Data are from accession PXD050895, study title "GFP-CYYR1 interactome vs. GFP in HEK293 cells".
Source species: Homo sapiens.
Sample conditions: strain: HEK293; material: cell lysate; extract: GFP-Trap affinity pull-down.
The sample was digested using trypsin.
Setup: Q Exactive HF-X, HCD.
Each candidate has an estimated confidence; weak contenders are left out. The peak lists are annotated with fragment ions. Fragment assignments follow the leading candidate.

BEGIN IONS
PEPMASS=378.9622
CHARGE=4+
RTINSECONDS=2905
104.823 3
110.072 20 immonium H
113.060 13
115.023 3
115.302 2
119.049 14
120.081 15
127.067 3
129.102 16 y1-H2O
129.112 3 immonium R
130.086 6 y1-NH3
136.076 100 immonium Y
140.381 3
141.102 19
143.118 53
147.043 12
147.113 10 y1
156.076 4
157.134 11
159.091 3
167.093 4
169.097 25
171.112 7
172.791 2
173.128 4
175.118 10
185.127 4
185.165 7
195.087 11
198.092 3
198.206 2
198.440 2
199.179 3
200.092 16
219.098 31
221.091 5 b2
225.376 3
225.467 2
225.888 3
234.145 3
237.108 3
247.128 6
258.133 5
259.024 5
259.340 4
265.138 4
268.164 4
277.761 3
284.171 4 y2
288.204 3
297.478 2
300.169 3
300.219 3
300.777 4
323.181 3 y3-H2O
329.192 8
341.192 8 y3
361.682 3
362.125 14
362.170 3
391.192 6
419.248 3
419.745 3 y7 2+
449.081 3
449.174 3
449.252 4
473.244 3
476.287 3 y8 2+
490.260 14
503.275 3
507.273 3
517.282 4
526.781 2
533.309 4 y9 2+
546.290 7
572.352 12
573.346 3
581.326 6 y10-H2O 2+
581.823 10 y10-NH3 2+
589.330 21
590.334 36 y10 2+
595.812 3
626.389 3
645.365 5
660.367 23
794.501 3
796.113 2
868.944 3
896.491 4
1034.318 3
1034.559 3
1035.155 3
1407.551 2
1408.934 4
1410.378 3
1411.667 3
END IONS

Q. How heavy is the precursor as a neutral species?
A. In daltons, 1511.820, from (m/z − 1.00728) × 4.

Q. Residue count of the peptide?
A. Its length is 13 residues.

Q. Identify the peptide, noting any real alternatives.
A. YGINNIRELVGHK - very strong